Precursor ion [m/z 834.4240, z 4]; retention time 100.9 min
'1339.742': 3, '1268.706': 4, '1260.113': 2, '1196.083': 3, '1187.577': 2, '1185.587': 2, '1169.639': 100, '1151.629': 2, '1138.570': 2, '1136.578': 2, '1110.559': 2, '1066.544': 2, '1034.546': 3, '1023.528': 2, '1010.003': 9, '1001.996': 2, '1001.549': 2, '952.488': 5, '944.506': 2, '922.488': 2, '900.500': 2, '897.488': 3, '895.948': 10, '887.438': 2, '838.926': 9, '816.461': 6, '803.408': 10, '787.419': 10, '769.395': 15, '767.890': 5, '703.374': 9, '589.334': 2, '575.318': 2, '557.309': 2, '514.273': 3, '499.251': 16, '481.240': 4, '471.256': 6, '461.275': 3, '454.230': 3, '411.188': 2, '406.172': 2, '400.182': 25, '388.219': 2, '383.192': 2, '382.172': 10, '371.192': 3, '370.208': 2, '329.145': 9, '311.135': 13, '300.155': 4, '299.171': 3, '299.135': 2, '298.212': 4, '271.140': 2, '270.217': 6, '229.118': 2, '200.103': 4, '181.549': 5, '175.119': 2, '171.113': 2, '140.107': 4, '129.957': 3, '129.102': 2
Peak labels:
- 175.119: y1 +R
- 514.273: y5
- 769.395: y8 +PSA
- 897.488: y9 +K
- 1034.546: y10 +H
- 767.890: y15++
- 803.408: y16++ +A
- 838.926: y17++ +A
- 895.948: y18++ +N
- 952.488: y19++ +L
- 1010.003: y20++ +D
- 1066.544: y21++ +L
- 1138.570: y23++ +GS
- 1196.083: y24++ +D
- 1260.113: y25++ +Q
- 298.212: b2 +K(prop)I
- 461.275: b3 +Y
- 589.334: b4 +Q
- 703.374: b5 +N
- 816.461: b6 +I
- 887.438: y18-NH3++
- 1187.577: y24-NH3++
- 1185.587: b10-H2O
- 270.217: a2
- 299.171: int. LNA
- 370.208: int. LNAA
- 406.172: int. YQN
- 481.240: int. PSAPQ
Interpretation: K(prop)IYQNIQDGSLDLNAAESGVQHKPSAPQGGR (prob. 85%)
Chemical formula: C142H228N44O49
Monoisotopic mass: 3333.6702 Da
Precursor error: -1.0 ppm
Matched intensity: 33%
Backbone bonds with an ion: 19 of 30
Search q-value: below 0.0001
Protein match: Ras-related protein Rab-14 (RAB14, P61106)
Location: 171-201

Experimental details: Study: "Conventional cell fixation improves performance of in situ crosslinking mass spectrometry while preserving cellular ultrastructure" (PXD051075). Species in the dataset: Escherichia coli and Homo sapiens. Sample details: strain: A549; material: cells; treatment: 4% formaldehyde fixation; dose: 1 mM labeling reagent; time: 30 min labeling; medium: Ham's F-12K with 10% FBS. The proteins had been digested by trypsin. Instrument: Orbitrap Eclipse; fragmentation: HCD.